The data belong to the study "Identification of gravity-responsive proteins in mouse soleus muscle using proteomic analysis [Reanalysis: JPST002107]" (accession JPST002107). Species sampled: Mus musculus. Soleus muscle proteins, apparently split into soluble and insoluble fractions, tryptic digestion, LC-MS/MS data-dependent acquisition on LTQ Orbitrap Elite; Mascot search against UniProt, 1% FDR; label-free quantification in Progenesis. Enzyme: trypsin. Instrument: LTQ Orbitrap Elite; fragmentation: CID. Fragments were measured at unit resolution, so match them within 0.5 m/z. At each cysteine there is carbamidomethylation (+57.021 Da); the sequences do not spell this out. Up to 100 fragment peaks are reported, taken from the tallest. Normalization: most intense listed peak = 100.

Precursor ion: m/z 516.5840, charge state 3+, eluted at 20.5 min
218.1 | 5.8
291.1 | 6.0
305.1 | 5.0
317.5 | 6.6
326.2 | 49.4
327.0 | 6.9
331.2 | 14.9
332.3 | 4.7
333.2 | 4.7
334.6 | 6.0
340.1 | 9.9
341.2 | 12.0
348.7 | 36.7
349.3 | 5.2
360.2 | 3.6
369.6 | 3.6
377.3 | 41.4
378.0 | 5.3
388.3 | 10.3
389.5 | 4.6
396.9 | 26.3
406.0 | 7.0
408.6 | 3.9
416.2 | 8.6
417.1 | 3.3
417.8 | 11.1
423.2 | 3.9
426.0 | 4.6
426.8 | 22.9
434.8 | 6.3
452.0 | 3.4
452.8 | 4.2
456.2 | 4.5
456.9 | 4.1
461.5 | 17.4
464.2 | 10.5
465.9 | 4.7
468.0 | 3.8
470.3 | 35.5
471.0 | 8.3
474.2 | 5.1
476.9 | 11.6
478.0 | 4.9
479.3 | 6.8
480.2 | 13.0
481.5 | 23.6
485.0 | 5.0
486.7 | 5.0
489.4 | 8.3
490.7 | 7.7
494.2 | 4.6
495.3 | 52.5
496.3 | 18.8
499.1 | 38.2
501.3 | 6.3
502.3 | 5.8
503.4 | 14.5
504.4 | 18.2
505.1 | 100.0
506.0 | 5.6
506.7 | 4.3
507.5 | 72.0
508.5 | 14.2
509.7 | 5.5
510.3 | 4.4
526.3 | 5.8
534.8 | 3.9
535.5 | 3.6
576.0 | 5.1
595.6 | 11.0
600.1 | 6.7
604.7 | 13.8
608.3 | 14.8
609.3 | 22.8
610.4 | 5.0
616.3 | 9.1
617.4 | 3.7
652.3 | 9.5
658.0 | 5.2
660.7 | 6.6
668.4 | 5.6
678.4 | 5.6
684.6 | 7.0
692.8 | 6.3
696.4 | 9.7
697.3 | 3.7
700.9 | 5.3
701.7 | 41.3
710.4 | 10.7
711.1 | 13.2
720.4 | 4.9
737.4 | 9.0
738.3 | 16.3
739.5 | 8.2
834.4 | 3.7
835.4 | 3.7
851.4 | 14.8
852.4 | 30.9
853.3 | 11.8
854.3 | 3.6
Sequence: KVLGNPSNEEM[Oxidation]N[Deamidated]AK
How sure: 98%
PTMs: oxidation on M11 and deamidation on N12
Molecular formula: C63H106N18O25S
Explained intensity: 34%
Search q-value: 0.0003
Assignments: b5-NH3 495.3, b13++ 701.7, b7++ 348.7, y8++ or b9++ 470.3, y7 852.4, b8-H2O++ 396.9, y7++ 426.8, y5 609.3, b5-NH3 iso1 496.3, y6 738.3, b11++ 608.3, y11++ 604.7, y4 480.2, b3 341.2, y7 iso1 853.3, y13++ 710.4, b7 696.4, y6 iso1 739.5, y2 218.1, y5 iso1 610.4, y3 333.2, b7 iso1 697.3